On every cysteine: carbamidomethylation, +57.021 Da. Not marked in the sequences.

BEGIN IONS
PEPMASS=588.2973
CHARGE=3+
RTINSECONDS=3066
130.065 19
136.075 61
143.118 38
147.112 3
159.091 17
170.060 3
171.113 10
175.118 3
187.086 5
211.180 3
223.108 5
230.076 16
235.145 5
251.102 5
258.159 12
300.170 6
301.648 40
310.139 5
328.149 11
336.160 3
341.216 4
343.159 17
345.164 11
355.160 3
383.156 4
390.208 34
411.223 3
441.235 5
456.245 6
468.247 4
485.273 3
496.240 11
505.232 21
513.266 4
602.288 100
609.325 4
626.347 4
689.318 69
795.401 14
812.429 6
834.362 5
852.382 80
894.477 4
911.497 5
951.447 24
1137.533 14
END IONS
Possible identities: {"GLDNLLWVYSPDQSR": "65%", "GLDNILWVYSPDQSR": "35%"}
Mass alone cannot separate the I and L versions.
Observed mass: 1761.870 Da
Explained peaks, taking the likeliest candidate: 175.118 (y1+), 390.208 (y3+), 505.232 (y4+), 602.288 (y5+), 301.648 (y5++), 689.318 (y6+), 345.164 (y6++), 852.382 (y7+), 951.447 (y8+), 1137.533 (y9+), 171.113 (b2+), 513.266 (b5+), 626.347 (b6+), 812.429 (b7+), 911.497 (b8+), 336.160 (y6-H2O++), 383.156 (b4-NH3+), 496.240 (b5-NH3+), 609.325 (b6-NH3+), 795.401 (b7-NH3+), 894.477 (b8-NH3+), 143.118 (a2+), 485.273 (a5+), 223.108 (int. YS-CO), 230.076 (int. DN), 251.102 (int. YS), 300.170 (int. LW), 341.216 (int. NLL), 343.159 (int. LDN), 456.245 (int. LDNL), 136.075 (imm(Y)), 159.091 (imm(W))

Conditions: Organism: Nezara viridula. Sample details: material: salivary glands; sex and stage: mature female; extract: soluble protein extract, trypsin digest. The digest was prepared with trypsin. Acquisition instrument: Q Exactive Plus.